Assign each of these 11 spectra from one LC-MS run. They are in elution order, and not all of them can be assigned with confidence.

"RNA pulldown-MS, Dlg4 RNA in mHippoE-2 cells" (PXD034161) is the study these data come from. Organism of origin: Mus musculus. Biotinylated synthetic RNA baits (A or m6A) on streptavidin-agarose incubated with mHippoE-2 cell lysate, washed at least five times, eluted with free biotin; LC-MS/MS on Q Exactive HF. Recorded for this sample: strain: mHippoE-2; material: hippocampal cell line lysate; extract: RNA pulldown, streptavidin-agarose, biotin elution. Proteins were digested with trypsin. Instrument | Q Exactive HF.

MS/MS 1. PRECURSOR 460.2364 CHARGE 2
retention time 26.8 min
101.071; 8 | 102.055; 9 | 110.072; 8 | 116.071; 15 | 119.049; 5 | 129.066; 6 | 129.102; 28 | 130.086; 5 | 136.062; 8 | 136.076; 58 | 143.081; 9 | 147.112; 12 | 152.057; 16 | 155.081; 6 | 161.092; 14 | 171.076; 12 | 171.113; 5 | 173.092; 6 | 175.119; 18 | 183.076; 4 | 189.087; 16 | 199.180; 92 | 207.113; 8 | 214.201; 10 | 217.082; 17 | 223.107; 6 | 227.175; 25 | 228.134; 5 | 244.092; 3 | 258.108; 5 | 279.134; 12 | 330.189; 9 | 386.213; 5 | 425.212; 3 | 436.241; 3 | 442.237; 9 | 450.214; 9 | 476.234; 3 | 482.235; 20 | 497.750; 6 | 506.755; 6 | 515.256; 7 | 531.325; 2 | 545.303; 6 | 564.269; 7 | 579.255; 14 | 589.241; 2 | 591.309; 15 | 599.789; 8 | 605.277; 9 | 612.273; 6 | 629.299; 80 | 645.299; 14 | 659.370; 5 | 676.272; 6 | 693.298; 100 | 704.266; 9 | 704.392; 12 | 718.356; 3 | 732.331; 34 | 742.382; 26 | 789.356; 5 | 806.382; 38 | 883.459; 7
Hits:
* ILNEM(ox)QR, 99%
Modified residues: oxidation on M5
Organism: Mus musculus
Peaks accounted for:
101.071; 8 [immonium Q] | 102.055; 9 [immonium E] | 110.072; 8 [?] | 116.071; 15 [?] | 119.049; 5 [?] | 129.066; 6 [?] | 129.102; 28 [?] | 130.086; 5 [?] | 136.062; 8 [?] | 136.076; 58 [?] | 143.081; 9 [?] | 147.112; 12 [?] | 152.057; 16 [?] | 155.081; 6 [?] | 161.092; 14 [?] | 171.076; 12 [?] | 171.113; 5 [?] | 173.092; 6 [?] | 175.119; 18 [y1] | 183.076; 4 [?] | 189.087; 16 [?] | 199.180; 92 [a2] | 207.113; 8 [?] | 214.201; 10 [?] | 217.082; 17 [?] | 223.107; 6 [?] | 227.175; 25 [b2] | 228.134; 5 [?] | 244.092; 3 [?] | 258.108; 5 [?] | 279.134; 12 [?] | 330.189; 9 [?] | 386.213; 5 [y3-CH4SO] | 425.212; 3 [?] | 436.241; 3 [?] | 442.237; 9 [?] | 450.214; 9 [y3] | 476.234; 3 [?] | 482.235; 20 [?] | 497.750; 6 [?] | 506.755; 6 [?] | 515.256; 7 [y4-CH4SO] | 531.325; 2 [?] | 545.303; 6 [?] | 564.269; 7 [?] | 579.255; 14 [y4] | 589.241; 2 [?] | 591.309; 15 [?] | 599.789; 8 [?] | 605.277; 9 [?] | 612.273; 6 [?] | 629.299; 80 [y5-CH4SO] | 645.299; 14 [?] | 659.370; 5 [?] | 676.272; 6 [y5-NH3] | 693.298; 100 [y5] | 704.266; 9 [?] | 704.392; 12 [?] | 718.356; 3 [?] | 732.331; 34 [?] | 742.382; 26 [y6-CH4SO] | 789.356; 5 [y6-NH3] | 806.382; 38 [y6] | 883.459; 7 [?]

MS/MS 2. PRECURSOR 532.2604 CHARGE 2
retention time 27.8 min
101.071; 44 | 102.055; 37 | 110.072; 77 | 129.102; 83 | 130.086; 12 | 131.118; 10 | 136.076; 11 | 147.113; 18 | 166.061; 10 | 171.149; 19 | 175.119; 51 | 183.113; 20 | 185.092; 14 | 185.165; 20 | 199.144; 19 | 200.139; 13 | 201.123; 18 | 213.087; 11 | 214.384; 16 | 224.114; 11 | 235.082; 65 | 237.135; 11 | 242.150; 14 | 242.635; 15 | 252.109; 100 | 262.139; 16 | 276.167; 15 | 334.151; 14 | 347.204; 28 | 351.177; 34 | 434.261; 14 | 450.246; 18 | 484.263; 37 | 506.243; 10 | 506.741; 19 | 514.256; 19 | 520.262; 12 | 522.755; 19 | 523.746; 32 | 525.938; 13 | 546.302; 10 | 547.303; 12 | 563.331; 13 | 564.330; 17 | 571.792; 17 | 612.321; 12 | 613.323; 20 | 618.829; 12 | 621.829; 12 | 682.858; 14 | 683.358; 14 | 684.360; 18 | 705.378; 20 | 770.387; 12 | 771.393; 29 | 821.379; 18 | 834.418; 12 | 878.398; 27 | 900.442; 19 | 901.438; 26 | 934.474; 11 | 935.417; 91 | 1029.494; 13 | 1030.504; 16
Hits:
* KGGGC(cam)ALMNR, 90%
Modified residues: carbamidomethylation on C5
Organism: Mus musculus
Peaks accounted for:
101.071; 44 [?] | 102.055; 37 [?] | 110.072; 77 [?] | 129.102; 83 [?] | 130.086; 12 [?] | 131.118; 10 [?] | 136.076; 11 [?] | 147.113; 18 [?] | 166.061; 10 [?] | 171.149; 19 [?] | 175.119; 51 [y1] | 183.113; 20 [?] | 185.092; 14 [?] | 185.165; 20 [?] | 199.144; 19 [?] | 200.139; 13 [?] | 201.123; 18 [?] | 213.087; 11 [?] | 214.384; 16 [?] | 224.114; 11 [?] | 235.082; 65 [?] | 237.135; 11 [?] | 242.150; 14 [?] | 242.635; 15 [?] | 252.109; 100 [?] | 262.139; 16 [?] | 276.167; 15 [?] | 334.151; 14 [?] | 347.204; 28 [?] | 351.177; 34 [?] | 434.261; 14 [?] | 450.246; 18 [?] | 484.263; 37 [?] | 506.243; 10 [?] | 506.741; 19 [?] | 514.256; 19 [?] | 520.262; 12 [?] | 522.755; 19 [?] | 523.746; 32 [precursor-NH3(2+)] | 525.938; 13 [?] | 546.302; 10 [?] | 547.303; 12 [?] | 563.331; 13 [?] | 564.330; 17 [?] | 571.792; 17 [?] | 612.321; 12 [?] | 613.323; 20 [?] | 618.829; 12 [?] | 621.829; 12 [?] | 682.858; 14 [?] | 683.358; 14 [?] | 684.360; 18 [?] | 705.378; 20 [?] | 770.387; 12 [?] | 771.393; 29 [?] | 821.379; 18 [y7] | 834.418; 12 [?] | 878.398; 27 [y8] | 900.442; 19 [?] | 901.438; 26 [?] | 934.474; 11 [?] | 935.417; 91 [y9] | 1029.494; 13 [?] | 1030.504; 16 [?]

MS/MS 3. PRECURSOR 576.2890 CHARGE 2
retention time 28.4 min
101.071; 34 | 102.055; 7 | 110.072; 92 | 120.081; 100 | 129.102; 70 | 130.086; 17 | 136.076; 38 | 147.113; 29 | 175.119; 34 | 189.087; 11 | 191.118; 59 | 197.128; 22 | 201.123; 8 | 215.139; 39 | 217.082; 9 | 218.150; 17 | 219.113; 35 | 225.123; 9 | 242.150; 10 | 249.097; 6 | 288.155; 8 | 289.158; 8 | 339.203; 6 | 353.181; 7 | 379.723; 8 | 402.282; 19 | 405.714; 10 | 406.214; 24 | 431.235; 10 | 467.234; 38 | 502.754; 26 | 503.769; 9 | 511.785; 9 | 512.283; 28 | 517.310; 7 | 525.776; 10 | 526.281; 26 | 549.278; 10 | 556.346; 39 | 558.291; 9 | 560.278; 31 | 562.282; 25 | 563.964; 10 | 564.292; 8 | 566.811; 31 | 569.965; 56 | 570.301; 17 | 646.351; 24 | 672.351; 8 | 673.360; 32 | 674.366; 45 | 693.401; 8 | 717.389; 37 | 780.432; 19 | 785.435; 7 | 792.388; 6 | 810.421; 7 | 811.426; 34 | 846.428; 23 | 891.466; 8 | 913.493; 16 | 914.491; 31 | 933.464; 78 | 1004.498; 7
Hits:
* FASEAEDKVR, 99%
Modified residues: none
Organism: Mus musculus
Peaks accounted for:
101.071; 34 [?] | 102.055; 7 [immonium E] | 110.072; 92 [?] | 120.081; 100 [immonium F] | 129.102; 70 [?] | 130.086; 17 [?] | 136.076; 38 [?] | 147.113; 29 [?] | 175.119; 34 [y1] | 189.087; 11 [?] | 191.118; 59 [a2] | 197.128; 22 [?] | 201.123; 8 [?] | 215.139; 39 [?] | 217.082; 9 [?] | 218.150; 17 [?] | 219.113; 35 [b2] | 225.123; 9 [?] | 242.150; 10 [?] | 249.097; 6 [?] | 288.155; 8 [?] | 289.158; 8 [?] | 339.203; 6 [?] | 353.181; 7 [?] | 379.723; 8 [?] | 402.282; 19 [y3] | 405.714; 10 [?] | 406.214; 24 [?] | 431.235; 10 [?] | 467.234; 38 [y8(2+)] | 502.754; 26 [y9(2+)] | 503.769; 9 [?] | 511.785; 9 [?] | 512.283; 28 [?] | 517.310; 7 [y4] | 525.776; 10 [?] | 526.281; 26 [?] | 549.278; 10 [?] | 556.346; 39 [?] | 558.291; 9 [?] | 560.278; 31 [?] | 562.282; 25 [?] | 563.964; 10 [?] | 564.292; 8 [?] | 566.811; 31 [?] | 569.965; 56 [?] | 570.301; 17 [?] | 646.351; 24 [y5] | 672.351; 8 [?] | 673.360; 32 [?] | 674.366; 45 [?] | 693.401; 8 [?] | 717.389; 37 [y6] | 780.432; 19 [?] | 785.435; 7 [?] | 792.388; 6 [?] | 810.421; 7 [?] | 811.426; 34 [?] | 846.428; 23 [y7] | 891.466; 8 [?] | 913.493; 16 [?] | 914.491; 31 [?] | 933.464; 78 [y8] | 1004.498; 7 [y9]

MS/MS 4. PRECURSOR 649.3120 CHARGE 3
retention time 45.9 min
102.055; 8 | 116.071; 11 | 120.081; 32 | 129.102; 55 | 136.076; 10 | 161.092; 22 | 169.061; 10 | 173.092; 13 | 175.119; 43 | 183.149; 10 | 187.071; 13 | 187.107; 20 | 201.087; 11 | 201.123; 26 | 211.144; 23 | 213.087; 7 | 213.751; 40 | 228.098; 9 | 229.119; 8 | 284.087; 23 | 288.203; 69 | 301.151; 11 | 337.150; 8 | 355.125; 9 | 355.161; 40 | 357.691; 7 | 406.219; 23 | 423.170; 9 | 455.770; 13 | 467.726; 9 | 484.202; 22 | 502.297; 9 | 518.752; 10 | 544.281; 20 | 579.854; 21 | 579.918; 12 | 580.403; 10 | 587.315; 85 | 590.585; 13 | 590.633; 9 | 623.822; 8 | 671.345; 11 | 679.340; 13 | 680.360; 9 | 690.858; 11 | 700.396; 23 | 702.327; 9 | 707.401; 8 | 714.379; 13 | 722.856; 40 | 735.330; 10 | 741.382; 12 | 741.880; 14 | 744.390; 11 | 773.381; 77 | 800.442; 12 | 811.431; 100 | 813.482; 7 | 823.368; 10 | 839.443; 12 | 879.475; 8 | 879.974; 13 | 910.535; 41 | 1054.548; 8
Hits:
* EGDVTSGM(ox)VKDPPDVLDR, 98%
Modified residues: oxidation on M8
Organism: Mus musculus
Peaks accounted for:
102.055; 8 [a1] | 116.071; 11 [?] | 120.081; 32 [?] | 129.102; 55 [?] | 136.076; 10 [?] | 161.092; 22 [?] | 169.061; 10 [b2-H2O] | 173.092; 13 [?] | 175.119; 43 [y1] | 183.149; 10 [?] | 187.071; 13 [b2] | 187.107; 20 [?] | 201.087; 11 [?] | 201.123; 26 [?] | 211.144; 23 [?] | 213.087; 7 [?] | 213.751; 40 [?] | 228.098; 9 [?] | 229.119; 8 [?] | 284.087; 23 [b3-H2O] | 288.203; 69 [?] | 301.151; 11 [?] | 337.150; 8 [?] | 355.125; 9 [?] | 355.161; 40 [?] | 357.691; 7 [y6(2+)] | 406.219; 23 [y7(2+)] | 423.170; 9 [?] | 455.770; 13 [?] | 467.726; 9 [?] | 484.202; 22 [b5-H2O] | 502.297; 9 [y4] | 518.752; 10 [?] | 544.281; 20 [?] | 579.854; 21 [?] | 579.918; 12 [?] | 580.403; 10 [?] | 587.315; 85 [?] | 590.585; 13 [?] | 590.633; 9 [?] | 623.822; 8 [?] | 671.345; 11 [?] | 679.340; 13 [y12(2+)] | 680.360; 9 [?] | 690.858; 11 [y13-CH4SO(2+)] | 700.396; 23 [?] | 702.327; 9 [?] | 707.401; 8 [?] | 714.379; 13 [y6] | 722.856; 40 [y13(2+)] | 735.330; 10 [?] | 741.382; 12 [y14-CH4SO(2+)] | 741.880; 14 [y14-CH4SO(2+) iso1] | 744.390; 11 [?] | 773.381; 77 [y14(2+)] | 800.442; 12 [?] | 811.431; 100 [y7] | 813.482; 7 [?] | 823.368; 10 [?] | 839.443; 12 [?] | 879.475; 8 [?] | 879.974; 13 [?] | 910.535; 41 [?] | 1054.548; 8 [y9]

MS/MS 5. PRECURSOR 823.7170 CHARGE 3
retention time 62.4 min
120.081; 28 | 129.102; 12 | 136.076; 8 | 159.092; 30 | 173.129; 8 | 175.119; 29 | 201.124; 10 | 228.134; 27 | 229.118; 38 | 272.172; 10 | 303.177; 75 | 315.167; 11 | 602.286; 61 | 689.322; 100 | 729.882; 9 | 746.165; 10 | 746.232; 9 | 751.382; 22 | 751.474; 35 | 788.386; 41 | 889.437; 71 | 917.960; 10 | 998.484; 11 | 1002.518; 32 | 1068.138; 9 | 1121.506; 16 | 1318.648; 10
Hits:
* AGVSC(cam)C(cam)ELAEKDFLTVSPSDQR, 90%
Modified residues: carbamidomethylation on C5 and carbamidomethylation on C6
Organism: Mus musculus
Peaks accounted for:
120.081; 28 [immonium F] | 129.102; 12 [?] | 136.076; 8 [?] | 159.092; 30 [?] | 173.129; 8 [int TV-CO] | 175.119; 29 [y1] | 201.124; 10 [int TV] | 228.134; 27 [b3] | 229.118; 38 [?] | 272.172; 10 [?] | 303.177; 75 [y2] | 315.167; 11 [b4] | 602.286; 61 [y5] | 689.322; 100 [y6] | 729.882; 9 [?] | 746.165; 10 [?] | 746.232; 9 [?] | 751.382; 22 [?] | 751.474; 35 [?] | 788.386; 41 [y7] | 889.437; 71 [y8] | 917.960; 10 [y16(2+)] | 998.484; 11 [?] | 1002.518; 32 [y9] | 1068.138; 9 [?] | 1121.506; 16 [y19(2+)] | 1318.648; 10 [?]

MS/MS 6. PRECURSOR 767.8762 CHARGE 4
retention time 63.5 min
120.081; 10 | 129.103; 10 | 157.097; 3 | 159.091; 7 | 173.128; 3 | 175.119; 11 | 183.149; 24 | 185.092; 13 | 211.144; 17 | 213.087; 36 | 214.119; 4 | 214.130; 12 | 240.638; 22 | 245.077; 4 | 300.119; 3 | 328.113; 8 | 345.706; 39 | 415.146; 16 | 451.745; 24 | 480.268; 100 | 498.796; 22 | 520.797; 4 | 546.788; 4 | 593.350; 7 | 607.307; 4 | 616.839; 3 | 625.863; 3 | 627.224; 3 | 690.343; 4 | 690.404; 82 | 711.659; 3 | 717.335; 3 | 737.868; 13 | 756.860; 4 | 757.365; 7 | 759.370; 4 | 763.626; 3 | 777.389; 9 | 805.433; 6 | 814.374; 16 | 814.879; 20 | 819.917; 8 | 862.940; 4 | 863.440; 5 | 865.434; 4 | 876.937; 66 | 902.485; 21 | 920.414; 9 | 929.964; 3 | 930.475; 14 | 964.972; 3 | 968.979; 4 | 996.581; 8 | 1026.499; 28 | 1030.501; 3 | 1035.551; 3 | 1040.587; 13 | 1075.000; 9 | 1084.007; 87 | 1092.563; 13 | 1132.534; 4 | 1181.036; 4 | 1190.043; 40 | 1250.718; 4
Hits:
* (pyro)-QLSIDTRPFRPASEGNPSDDPDPLPAHR, 90%
Modified residues: cyclisation to pyroglutamate on the N-terminus
Organism: Mus musculus
Peaks accounted for:
120.081; 10 [immonium F] | 129.103; 10 [?] | 157.097; 3 [int PS-CO] | 159.091; 7 [?] | 173.128; 3 [?] | 175.119; 11 [y1] | 183.149; 24 [int PL-CO] | 185.092; 13 [int PS] | 211.144; 17 [int PL] | 213.087; 36 [int DP] | 214.119; 4 [?] | 214.130; 12 [?] | 240.638; 22 [y4(2+)] | 245.077; 4 [?] | 300.119; 3 [int PSD] | 328.113; 8 [int DDP] | 345.706; 39 [y6(2+)] | 415.146; 16 [int PSDD] | 451.745; 24 [y8(2+)] | 480.268; 100 [y4] | 498.796; 22 [?] | 520.797; 4 [?] | 546.788; 4 [?] | 593.350; 7 [y5] | 607.307; 4 [?] | 616.839; 3 [?] | 625.863; 3 [?] | 627.224; 3 [int PSDDPD] | 690.343; 4 [?] | 690.404; 82 [y6] | 711.659; 3 [?] | 717.335; 3 [?] | 737.868; 13 [?] | 756.860; 4 [?] | 757.365; 7 [?] | 759.370; 4 [?] | 763.626; 3 [precursor-NH3(4+)] | 777.389; 9 [?] | 805.433; 6 [y7] | 814.374; 16 [?] | 814.879; 20 [?] | 819.917; 8 [b15(2+)] | 862.940; 4 [?] | 863.440; 5 [?] | 865.434; 4 [?] | 876.937; 66 [b16(2+)] | 902.485; 21 [y8] | 920.414; 9 [?] | 929.964; 3 [?] | 930.475; 14 [?] | 964.972; 3 [?] | 968.979; 4 [b18(2+)] | 996.581; 8 [?] | 1026.499; 28 [b19(2+)] | 1030.501; 3 [?] | 1035.551; 3 [?] | 1040.587; 13 [?] | 1075.000; 9 [b20-H2O(2+)] | 1084.007; 87 [b20(2+)] | 1092.563; 13 [?] | 1132.534; 4 [y10] | 1181.036; 4 [b22-H2O(2+)] | 1190.043; 40 [b22(2+)] | 1250.718; 4 [?]

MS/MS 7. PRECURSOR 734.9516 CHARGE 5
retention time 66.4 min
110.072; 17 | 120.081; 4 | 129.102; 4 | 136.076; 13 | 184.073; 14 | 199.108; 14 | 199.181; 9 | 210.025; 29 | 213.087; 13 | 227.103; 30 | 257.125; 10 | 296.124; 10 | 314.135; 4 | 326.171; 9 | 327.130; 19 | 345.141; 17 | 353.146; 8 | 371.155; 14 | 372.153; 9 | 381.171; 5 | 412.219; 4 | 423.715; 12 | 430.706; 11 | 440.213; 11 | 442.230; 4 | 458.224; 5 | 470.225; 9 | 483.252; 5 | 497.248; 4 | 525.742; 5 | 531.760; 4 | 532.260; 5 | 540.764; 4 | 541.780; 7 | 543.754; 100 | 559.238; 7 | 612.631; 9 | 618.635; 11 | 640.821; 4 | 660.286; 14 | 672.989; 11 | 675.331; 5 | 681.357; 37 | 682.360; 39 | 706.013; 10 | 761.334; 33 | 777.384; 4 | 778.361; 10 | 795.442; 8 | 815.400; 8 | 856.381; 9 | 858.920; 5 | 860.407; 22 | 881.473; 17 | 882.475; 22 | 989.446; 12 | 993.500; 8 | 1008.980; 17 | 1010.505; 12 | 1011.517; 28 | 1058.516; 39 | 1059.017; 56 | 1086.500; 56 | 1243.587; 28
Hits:
* VSSHLQHGFSLSSVYSHYVPDTGVPEVTTC(cam)HSR, 99%
Modified residues: carbamidomethylation on C30
Organism: Mus musculus
Peaks accounted for:
110.072; 17 [immonium H] | 120.081; 4 [immonium F] | 129.102; 4 [?] | 136.076; 13 [immonium Y] | 184.073; 14 [?] | 199.108; 14 [int PE-CO] | 199.181; 9 [?] | 210.025; 29 [?] | 213.087; 13 [int PD] | 227.103; 30 [int PE] | 257.125; 10 [?] | 296.124; 10 [int PDT-H2O] | 314.135; 4 [int PDT] | 326.171; 9 [int VPE] | 327.130; 19 [?] | 345.141; 17 [?] | 353.146; 8 [?] | 371.155; 14 [int PDTG] | 372.153; 9 [?] | 381.171; 5 [y6(2+)] | 412.219; 4 [?] | 423.715; 12 [b8(2+)] | 430.706; 11 [y7(2+)] | 440.213; 11 [?] | 442.230; 4 [?] | 458.224; 5 [?] | 470.225; 9 [int PDTGV] | 483.252; 5 [?] | 497.248; 4 [b9(2+)] | 525.742; 5 [?] | 531.760; 4 [b10-H2O(2+)] | 532.260; 5 [b10-H2O(2+) iso1] | 540.764; 4 [b10(2+)] | 541.780; 7 [?] | 543.754; 100 [y9(2+)] | 559.238; 7 [y4] | 612.631; 9 [?] | 618.635; 11 [b17(3+)] | 640.821; 4 [b12(2+)] | 660.286; 14 [y5] | 672.989; 11 [b18(3+)] | 675.331; 5 [b13-H2O(2+)] | 681.357; 37 [?] | 682.360; 39 [?] | 706.013; 10 [b19(3+)] | 761.334; 33 [y6] | 777.384; 4 [?] | 778.361; 10 [y14(2+)] | 795.442; 8 [?] | 815.400; 8 [b15(2+)] | 856.381; 9 [?] | 858.920; 5 [b16(2+)] | 860.407; 22 [y7] | 881.473; 17 [?] | 882.475; 22 [?] | 989.446; 12 [y8] | 993.500; 8 [?] | 1008.980; 17 [b18(2+)] | 1010.505; 12 [?] | 1011.517; 28 [?] | 1058.516; 39 [b19(2+)] | 1059.017; 56 [b19(2+) iso1] | 1086.500; 56 [y9] | 1243.587; 28 [b23(2+)]

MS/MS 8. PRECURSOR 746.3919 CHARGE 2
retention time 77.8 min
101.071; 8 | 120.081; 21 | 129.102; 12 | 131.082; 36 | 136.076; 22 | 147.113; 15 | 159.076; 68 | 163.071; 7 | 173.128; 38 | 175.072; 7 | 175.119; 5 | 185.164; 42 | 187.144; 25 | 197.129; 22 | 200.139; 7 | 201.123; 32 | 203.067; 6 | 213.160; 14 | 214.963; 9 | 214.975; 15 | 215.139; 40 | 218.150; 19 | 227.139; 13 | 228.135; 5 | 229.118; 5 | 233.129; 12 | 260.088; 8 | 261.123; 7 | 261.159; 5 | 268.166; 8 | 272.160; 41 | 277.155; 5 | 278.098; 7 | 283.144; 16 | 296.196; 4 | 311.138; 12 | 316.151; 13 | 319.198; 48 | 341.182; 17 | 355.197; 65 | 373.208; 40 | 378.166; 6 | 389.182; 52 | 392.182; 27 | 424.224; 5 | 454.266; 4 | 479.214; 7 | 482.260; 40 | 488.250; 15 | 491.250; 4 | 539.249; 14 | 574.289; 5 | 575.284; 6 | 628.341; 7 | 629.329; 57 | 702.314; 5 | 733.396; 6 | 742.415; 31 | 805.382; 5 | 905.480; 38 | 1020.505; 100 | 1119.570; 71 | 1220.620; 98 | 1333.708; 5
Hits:
* SAITVDYIFYTAK, 99%
Modified residues: none
Organism: Mus musculus
Peaks accounted for:
101.071; 8 [?] | 120.081; 21 [immonium F] | 129.102; 12 [y1-H2O] | 131.082; 36 [a2] | 136.076; 22 [immonium Y] | 147.113; 15 [y1] | 159.076; 68 [b2] | 163.071; 7 [?] | 173.128; 38 [?] | 175.072; 7 [?] | 175.119; 5 [?] | 185.164; 42 [?] | 187.144; 25 [int IT-CO] | 197.129; 22 [int IT-H2O] | 200.139; 7 [y2-H2O] | 201.123; 32 [y2-NH3] | 203.067; 6 [?] | 213.160; 14 [?] | 214.963; 9 [?] | 214.975; 15 [?] | 215.139; 40 [int IT] | 218.150; 19 [y2] | 227.139; 13 [?] | 228.135; 5 [?] | 229.118; 5 [?] | 233.129; 12 [?] | 260.088; 8 [?] | 261.123; 7 [?] | 261.159; 5 [int IF] | 268.166; 8 [?] | 272.160; 41 [b3] | 277.155; 5 [int YI] | 278.098; 7 [?] | 283.144; 16 [int FY-CO] | 296.196; 4 [?] | 311.138; 12 [int FY] | 316.151; 13 [int TVD] | 319.198; 48 [y3] | 341.182; 17 [?] | 355.197; 65 [b4-H2O] | 373.208; 40 [b4] | 378.166; 6 [int VDY] | 389.182; 52 [?] | 392.182; 27 [int DYI] | 424.224; 5 [int YIF] | 454.266; 4 [b5-H2O] | 479.214; 7 [int TVDY] | 482.260; 40 [y4] | 488.250; 15 [?] | 491.250; 4 [int VDYI] | 539.249; 14 [int DYIF] | 574.289; 5 [?] | 575.284; 6 [?] | 628.341; 7 [?] | 629.329; 57 [y5] | 702.314; 5 [?] | 733.396; 6 [?] | 742.415; 31 [y6] | 805.382; 5 [?] | 905.480; 38 [y7] | 1020.505; 100 [y8] | 1119.570; 71 [y9] | 1220.620; 98 [y10] | 1333.708; 5 [y11]

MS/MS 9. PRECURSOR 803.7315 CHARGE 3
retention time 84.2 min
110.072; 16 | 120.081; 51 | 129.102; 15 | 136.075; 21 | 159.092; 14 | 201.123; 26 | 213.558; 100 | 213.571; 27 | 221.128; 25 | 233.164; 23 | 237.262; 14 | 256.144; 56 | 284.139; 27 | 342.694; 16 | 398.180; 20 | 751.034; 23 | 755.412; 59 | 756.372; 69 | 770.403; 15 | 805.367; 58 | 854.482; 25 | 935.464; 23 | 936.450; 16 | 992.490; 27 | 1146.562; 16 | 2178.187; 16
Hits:
* AAPWNSQDTQDLDIVAHTLTGR, 90%
Modified residues: none
Organism: Mus musculus
Peaks accounted for:
110.072; 16 [immonium H] | 120.081; 51 [?] | 129.102; 15 [?] | 136.075; 21 [?] | 159.092; 14 [immonium W] | 201.123; 26 [?] | 213.558; 100 [?] | 213.571; 27 [?] | 221.128; 25 [?] | 233.164; 23 [?] | 237.262; 14 [?] | 256.144; 56 [?] | 284.139; 27 [?] | 342.694; 16 [y6(2+)] | 398.180; 20 [int PWN] | 751.034; 23 [?] | 755.412; 59 [y7] | 756.372; 69 [y20(3+)] | 770.403; 15 [y14(2+)] | 805.367; 58 [?] | 854.482; 25 [y8] | 935.464; 23 [y17(2+)] | 936.450; 16 [?] | 992.490; 27 [y18(2+)] | 1146.562; 16 [?] | 2178.187; 16 [?]

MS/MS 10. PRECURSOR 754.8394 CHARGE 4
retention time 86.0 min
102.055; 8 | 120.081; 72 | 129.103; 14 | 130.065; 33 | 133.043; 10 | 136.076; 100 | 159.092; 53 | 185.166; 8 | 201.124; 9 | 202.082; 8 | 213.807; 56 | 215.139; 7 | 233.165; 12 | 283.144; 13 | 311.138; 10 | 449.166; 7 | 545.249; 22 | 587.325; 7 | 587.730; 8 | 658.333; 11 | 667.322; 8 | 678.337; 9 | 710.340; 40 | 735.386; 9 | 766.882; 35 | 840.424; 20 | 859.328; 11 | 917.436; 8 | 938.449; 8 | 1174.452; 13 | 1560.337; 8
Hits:
* YEKDYC(cam)WEYFLSSNTLQMLHNM(ox)K, 90%
Modified residues: carbamidomethylation on C6 and oxidation on M22
Organism: Mus musculus
Peaks accounted for:
102.055; 8 [immonium E] | 120.081; 72 [immonium F] | 129.103; 14 [y1-H2O] | 130.065; 33 [?] | 133.043; 10 [immonium C(cam)] | 136.076; 100 [immonium Y] | 159.092; 53 [immonium W] | 185.166; 8 [?] | 201.124; 9 [int LS] | 202.082; 8 [int SN] | 213.807; 56 [?] | 215.139; 7 [int TL] | 233.165; 12 [?] | 283.144; 13 [int YF-CO] | 311.138; 10 [int YF] | 449.166; 7 [?] | 545.249; 22 [y4] | 587.325; 7 [?] | 587.730; 8 [b8(2+)] | 658.333; 11 [y5] | 667.322; 8 [?] | 678.337; 9 [y12-CH4SO(2+)] | 710.340; 40 [y12(2+)] | 735.386; 9 [?] | 766.882; 35 [y13(2+)] | 840.424; 20 [y14(2+)] | 859.328; 11 [b6] | 917.436; 8 [y7] | 938.449; 8 [?] | 1174.452; 13 [b8] | 1560.337; 8 [?]

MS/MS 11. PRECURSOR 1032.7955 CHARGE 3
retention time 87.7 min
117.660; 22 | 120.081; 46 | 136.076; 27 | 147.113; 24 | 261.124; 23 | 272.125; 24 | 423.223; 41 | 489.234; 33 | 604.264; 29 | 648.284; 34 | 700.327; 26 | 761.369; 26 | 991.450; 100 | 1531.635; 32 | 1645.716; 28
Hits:
* IQM(ox)MQLQSTDPYLDDFYYQNYFEK, 50%
* IQMM(ox)QLQSTDPYLDDFYYQNYFEK, 35%
Too few site-determining ions to place the modification firmly.
Organism: Mus musculus
Peaks accounted for (best match):
117.660; 22 [?] | 120.081; 46 [immonium F] | 136.076; 27 [immonium Y] | 147.113; 24 [y1] | 261.124; 23 [int PY] | 272.125; 24 [?] | 423.223; 41 [y3] | 489.234; 33 [int DPYL] | 604.264; 29 [int PYLDD] | 648.284; 34 [b5] | 700.327; 26 [y5] | 761.369; 26 [b6] | 991.450; 100 [y7] | 1531.635; 32 [y11] | 1645.716; 28 [?]